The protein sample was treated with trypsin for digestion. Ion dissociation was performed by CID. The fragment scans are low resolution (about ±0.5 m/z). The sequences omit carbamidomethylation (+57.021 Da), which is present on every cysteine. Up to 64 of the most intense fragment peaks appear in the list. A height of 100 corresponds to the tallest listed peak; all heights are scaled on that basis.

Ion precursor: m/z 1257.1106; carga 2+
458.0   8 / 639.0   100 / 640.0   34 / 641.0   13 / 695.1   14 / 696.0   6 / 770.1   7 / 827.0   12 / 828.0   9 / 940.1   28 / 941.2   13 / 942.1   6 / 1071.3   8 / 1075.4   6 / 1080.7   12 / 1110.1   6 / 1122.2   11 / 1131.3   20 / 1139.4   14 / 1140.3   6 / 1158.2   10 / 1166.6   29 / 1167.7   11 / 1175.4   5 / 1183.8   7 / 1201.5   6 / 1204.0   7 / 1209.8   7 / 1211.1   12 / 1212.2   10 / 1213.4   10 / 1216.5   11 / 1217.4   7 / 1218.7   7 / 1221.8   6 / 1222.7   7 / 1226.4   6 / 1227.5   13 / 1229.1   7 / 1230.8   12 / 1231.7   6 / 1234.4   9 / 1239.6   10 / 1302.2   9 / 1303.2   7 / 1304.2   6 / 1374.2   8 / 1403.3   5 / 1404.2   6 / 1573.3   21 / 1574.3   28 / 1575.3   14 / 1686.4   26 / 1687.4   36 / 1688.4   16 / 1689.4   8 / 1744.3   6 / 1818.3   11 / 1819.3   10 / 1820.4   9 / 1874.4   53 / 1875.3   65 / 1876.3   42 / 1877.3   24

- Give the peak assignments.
  639.0 y6 | 770.1 y7 | 827.0 y8 | 940.1 y9 | 1110.1 y11 | 1211.1 y12 | 695.1 b6 | 1139.4 b10 | 1302.2 b11 | 1403.3 b12 | 1573.3 b14 | 1166.6 b22^2 | 640.0 y6 iso1 | 696.0 b6 iso1 | 941.2 y9 iso1 | 1140.3 b10 iso1 | 1212.2 y12 iso1 | 1303.2 b11 iso1

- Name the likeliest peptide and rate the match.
  IEHTDVPLSFYTGILGMPGMTAY, confident

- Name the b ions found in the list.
  b6, b10, b11, b12, b14 and b22.

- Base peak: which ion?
  That peak, m/z 639.0, is y6: the last 6 residues (PGMTAY), charge 1+.

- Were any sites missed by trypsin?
  Missed sites: 0.